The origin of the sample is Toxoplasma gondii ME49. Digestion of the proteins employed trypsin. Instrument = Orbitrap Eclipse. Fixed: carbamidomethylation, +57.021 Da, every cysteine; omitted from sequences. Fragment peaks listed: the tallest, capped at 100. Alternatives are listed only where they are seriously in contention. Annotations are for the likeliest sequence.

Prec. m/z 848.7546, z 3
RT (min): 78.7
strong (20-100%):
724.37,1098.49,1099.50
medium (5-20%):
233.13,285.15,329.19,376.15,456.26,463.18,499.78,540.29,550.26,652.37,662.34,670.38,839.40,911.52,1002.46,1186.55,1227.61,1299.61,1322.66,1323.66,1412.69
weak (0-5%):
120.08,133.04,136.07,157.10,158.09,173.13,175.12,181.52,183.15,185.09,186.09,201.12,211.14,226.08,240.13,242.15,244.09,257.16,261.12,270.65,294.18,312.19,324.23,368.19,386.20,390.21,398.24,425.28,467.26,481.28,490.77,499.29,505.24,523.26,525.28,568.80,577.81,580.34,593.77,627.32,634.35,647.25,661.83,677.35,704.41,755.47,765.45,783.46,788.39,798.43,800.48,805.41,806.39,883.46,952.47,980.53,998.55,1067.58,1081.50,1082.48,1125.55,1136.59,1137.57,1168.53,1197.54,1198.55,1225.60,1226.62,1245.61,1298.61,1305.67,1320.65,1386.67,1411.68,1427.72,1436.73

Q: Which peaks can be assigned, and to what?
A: y8 = 724.37, y11 = 1099.50, y12 = 1186.55, y13 = 1299.61, internal-PYD = 376.15, y9 = 839.40, y6 = 540.29, b9 = 911.52, y10 = 1002.46, internal-PY-CO = 233.13, b12-H2O = 1227.61, b7 = 670.38, y11++ = 550.26, internal-SPYD = 463.18, y3 = 329.19, b7-H2O = 652.37, b8 = 783.46, b2 = 211.14, a2 = 183.15, y7 = 627.32, immonium Y = 136.07, internal-SP = 185.09, b12 = 1245.61, b8-H2O = 765.45, y6-NH3 = 523.26, y11-NH3 = 1082.48, b10-H2O = 980.53, internal-SL = 201.12, internal-PY = 261.12, b14-H2O = 1427.72, y12++ = 593.77, internal-SP-CO = 157.10, y1-NH3 = 158.09, y6++ = 270.65, b10 = 998.55, y14 = 1386.67, y11-H2O = 1081.50, b3 = 324.23, internal-LQ = 242.15, b4 = 425.28, immonium C(cam) = 133.04, internal-GSLQ = 386.20, y12-H2O = 1168.53, internal-SL-CO = 173.13, y1 = 175.12

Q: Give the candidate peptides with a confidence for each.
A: LPITTGSLQSCSLSPYDPSPGGGPR
Confidence: high, 99%

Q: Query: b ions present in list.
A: b2, b3, b4, b7, b8, b9, b10 and b12.

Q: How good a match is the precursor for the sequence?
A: The m/z should be 848.7515 in theory, so the error is +3.7 ppm.

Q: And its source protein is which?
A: AP2 domain transcription factor AP2XI-2 (AP2XI2, A0A125YJB8), residues 1448 to 1472.